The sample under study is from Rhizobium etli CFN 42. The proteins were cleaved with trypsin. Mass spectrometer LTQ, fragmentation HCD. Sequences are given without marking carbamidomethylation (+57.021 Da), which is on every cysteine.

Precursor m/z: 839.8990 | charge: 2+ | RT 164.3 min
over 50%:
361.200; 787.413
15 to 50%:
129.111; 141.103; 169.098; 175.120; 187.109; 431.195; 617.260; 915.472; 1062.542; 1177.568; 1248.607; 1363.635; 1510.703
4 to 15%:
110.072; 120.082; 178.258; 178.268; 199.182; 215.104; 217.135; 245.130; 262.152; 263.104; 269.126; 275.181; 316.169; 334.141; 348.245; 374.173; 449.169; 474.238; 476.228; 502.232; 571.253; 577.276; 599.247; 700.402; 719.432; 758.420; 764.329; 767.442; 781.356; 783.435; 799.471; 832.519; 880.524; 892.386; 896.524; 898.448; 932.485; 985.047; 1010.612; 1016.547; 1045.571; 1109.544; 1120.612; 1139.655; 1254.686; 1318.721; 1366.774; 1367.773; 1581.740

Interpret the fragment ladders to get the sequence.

A precursor at m/z 839.8990 with charge 2+ means a neutral mass of 1677.783 Da.

y series, read from the C-terminus, beginning at water plus a proton (19.018):
y1 175.120: +156.102 = R
y2 361.200: +186.080 = W
y3 476.228: +115.028 = D
y4 577.276: +101.048 = T
y6 787.413: +210.137 = possibly L/I + P
y7 915.472: +128.059 = Q
y8 1062.542: +147.070 = F
y9 1177.568: +115.026 = D
y10 1248.607: +71.039 = A
y11 1363.635: +115.028 = D
y12 1510.703: +147.068 = F
y13 1581.740: +71.037 = A
What is left from the last y ion to MH+: 97.05 = P

The b-ion series, read from the N-terminus, with a start of 1.007 (one proton):
b2 169.098: +168.091 = possibly A + P
b3 316.169: +147.071 = F
b4 431.195: +115.026 = D
b5 502.232: +71.037 = A
b6 617.260: +115.028 = D
b7 764.329: +147.069 = F
b8 892.386: +128.057 = Q

Together the steps give PAFDADFQ[210.137]TDWR, with each open stretch written as its mass.

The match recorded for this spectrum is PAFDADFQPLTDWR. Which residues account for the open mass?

PL accounts for the 210.137 gap (calc. 210.137).
Peptide mass: 1677.779 Da (calculated).

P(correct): 99%
Peak identities: 787.413: y6 | 361.200: y2 | 1062.542: y8 | 169.098: b2 | 1177.568: y9 | 1363.635: y11 | 431.195: b4 | 1248.607: y10 | 1510.703: y12 | 915.472: y7 | 617.260: b6 | 141.103: a2 | 175.120: y1 | 120.082: Imm-F | 892.386: b8 | 316.169: b3 | 502.232: b5 | 449.169: internal-FDAD | 1581.740: y13 | 577.276: y4 | 898.448: y7-17 | 334.141: internal-AFD | 764.329: b7 | 263.104: internal-FD | 476.228: y3 | 474.238: a5 | 599.247: b6-18